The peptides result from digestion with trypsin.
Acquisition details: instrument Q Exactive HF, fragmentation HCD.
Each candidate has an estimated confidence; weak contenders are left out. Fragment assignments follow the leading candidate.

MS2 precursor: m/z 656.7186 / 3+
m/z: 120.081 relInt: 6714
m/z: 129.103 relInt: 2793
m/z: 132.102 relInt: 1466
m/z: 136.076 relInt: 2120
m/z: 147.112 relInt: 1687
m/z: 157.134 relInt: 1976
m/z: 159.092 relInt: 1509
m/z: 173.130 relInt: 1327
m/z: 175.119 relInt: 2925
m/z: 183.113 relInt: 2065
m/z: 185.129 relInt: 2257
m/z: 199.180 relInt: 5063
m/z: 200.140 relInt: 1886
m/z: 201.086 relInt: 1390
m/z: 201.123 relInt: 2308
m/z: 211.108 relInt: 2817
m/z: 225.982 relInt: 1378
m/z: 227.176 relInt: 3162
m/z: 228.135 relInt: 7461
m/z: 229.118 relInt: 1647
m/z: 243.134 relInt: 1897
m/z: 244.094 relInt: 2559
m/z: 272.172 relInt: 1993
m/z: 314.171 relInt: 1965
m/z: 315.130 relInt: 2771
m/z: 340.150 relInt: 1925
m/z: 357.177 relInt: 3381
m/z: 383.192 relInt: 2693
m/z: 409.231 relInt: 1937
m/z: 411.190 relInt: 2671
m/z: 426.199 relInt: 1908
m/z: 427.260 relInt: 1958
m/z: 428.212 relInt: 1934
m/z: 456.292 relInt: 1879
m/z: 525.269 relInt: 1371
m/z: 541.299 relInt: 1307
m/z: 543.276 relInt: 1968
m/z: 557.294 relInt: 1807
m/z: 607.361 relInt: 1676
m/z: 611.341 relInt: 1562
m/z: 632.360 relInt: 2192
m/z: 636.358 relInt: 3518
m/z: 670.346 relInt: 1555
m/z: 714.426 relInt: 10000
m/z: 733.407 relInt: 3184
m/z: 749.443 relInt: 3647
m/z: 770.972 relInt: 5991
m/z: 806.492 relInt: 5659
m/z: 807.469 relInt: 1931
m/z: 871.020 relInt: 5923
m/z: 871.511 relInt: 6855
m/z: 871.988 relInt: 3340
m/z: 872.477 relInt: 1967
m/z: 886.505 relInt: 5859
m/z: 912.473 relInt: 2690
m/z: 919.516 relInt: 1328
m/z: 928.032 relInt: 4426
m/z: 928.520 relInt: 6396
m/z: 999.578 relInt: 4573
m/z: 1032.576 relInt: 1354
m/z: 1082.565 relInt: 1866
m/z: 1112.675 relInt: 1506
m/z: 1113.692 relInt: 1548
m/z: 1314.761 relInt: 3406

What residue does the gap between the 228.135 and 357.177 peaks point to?
Spacing 129.042 -> glutamate (E), residue mass 129.043.

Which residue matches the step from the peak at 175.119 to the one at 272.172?
The gap is 97.053, which matches proline (P), residue mass 97.053.

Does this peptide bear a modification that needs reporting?
No, there is none to report.

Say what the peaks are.
y1 +R	175.119
y2 +P	272.172
y3 +H	409.231
y5 +LN	636.358
y6 +L	749.443
y7 +H	886.505
y8 +L	999.578
y9 +I	1112.675
y10++ +T	607.361
y11 +T	1314.761
y12++ +I	714.426
y13++ +L	770.972
y14++ +A	806.492
y15++ +E	871.020
y16++ +N	928.032
b2 +IN	228.135
b3 +E	357.177
b4 +A	428.212
b5 +L	541.299
y16-NH3++	919.516
b2-NH3	211.108
b3-NH3	340.150
b4-NH3	411.190
a2	200.140
AL-CO internal	157.134
AL internal	185.129
LI-CO internal	199.180
EA internal	201.086
LI internal	227.176
NE internal	244.094
EAL internal	314.171
NEA internal	315.130

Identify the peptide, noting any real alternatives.
1. INEALITTILHLLNHPR, 0.99

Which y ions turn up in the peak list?
y1, y2, y3, y5, y6, y7, y8, y9, y10, y11, y12, y13, y14, y15 and y16.

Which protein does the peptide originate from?
Putative rapamycin-insensitive companion of mTOR-like (SMAX5B_010883, A0A2U9BRT8), residues 223 to 239 (not unique: other genes encoding it, 2).